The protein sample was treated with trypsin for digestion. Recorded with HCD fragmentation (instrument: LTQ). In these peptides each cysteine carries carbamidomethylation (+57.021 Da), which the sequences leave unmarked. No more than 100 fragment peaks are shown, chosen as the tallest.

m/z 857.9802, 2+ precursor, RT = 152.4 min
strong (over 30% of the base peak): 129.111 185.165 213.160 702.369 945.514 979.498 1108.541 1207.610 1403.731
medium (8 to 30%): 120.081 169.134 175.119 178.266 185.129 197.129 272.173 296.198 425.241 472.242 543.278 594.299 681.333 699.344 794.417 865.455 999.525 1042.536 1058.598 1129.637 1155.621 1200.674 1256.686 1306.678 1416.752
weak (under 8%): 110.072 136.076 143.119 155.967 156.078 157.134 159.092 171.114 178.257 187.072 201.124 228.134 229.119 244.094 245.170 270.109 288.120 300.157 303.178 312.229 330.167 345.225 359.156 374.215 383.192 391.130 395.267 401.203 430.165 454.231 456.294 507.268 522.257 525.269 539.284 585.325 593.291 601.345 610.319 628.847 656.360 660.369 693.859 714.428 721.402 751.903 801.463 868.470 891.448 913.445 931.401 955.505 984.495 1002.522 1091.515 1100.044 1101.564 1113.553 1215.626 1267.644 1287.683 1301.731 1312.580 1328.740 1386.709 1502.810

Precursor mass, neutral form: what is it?
1713.946 Da, from (m/z − 1.00728) × 2.

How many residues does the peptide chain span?
It has 16 residues.

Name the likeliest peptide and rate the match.
VIVPVVENAISSNAFR
Match confidence: very high

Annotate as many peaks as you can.
120.08 (immonium F); 157.13 (AI-CO internal); 169.13 (VP-CO internal); 175.12 (y1); 185.13 (AI internal); 185.17 (a2); 197.13 (VP internal); 201.12 (IS internal); 213.16 (b2); 229.12 (VE internal); 244.09 (EN internal); 296.20 (VPV internal); 312.23 (b3); 395.27 (VPVV internal); 425.24 (PVVE internal); 507.27 (y4); 539.28 (PVVEN internal); 594.30 (y5); 610.32 (PVVENA internal); 681.33 (y6); 693.86 (y13-NH3 2+); 702.37 (y13 2+); 751.90 (y14 2+); 794.42 (y7); 865.46 (y8); 979.50 (y9); 1091.52 (y10-NH3); 1108.54 (y10); 1207.61 (y11); 1306.68 (y12); 1386.71 (y13-NH3); 1403.73 (y13); 1502.81 (y14)

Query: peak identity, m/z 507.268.
That's y4 at m/z 507.268, in other words the last 4 residues (NAFR), charge 1+.

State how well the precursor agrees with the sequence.
Referenced to the computed m/z of 857.9780, the error is +2.6 ppm.